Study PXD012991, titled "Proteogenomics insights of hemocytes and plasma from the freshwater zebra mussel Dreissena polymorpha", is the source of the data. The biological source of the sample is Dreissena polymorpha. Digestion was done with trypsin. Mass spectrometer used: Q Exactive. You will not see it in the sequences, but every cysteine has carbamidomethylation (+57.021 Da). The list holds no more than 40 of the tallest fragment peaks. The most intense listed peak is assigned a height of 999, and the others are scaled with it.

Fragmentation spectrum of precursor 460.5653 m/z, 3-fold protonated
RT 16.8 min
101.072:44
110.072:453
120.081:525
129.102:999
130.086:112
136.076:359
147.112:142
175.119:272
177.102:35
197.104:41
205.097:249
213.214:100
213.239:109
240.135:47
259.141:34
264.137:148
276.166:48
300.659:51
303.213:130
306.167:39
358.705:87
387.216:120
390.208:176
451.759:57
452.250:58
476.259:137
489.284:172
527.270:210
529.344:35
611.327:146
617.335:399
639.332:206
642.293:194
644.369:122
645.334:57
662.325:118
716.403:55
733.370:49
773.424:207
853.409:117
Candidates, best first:
- GRVYYVDHNTR | 99%
Modified residues: none
Calculated monoisotopic mass: 1378.6742 Da
Precursor error: -0.1 ppm
Explained intensity: 33%
Cleavages seen: 6 of 10
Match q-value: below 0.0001
Species: Dreissena polymorpha
Residues the ladder does not order: G1-Y4, Y5-V6
Peaks accounted for: 110.072 (immonium H), 136.076 (immonium Y), 175.119 (y1), 197.104 (b2-NH3), 259.141 (y2-NH3), 264.137 (y4^2+), 276.166 (y2), 390.208 (y3), 476.259 (b4), 527.270 (y4), 642.293 (y5), 853.409 (b7)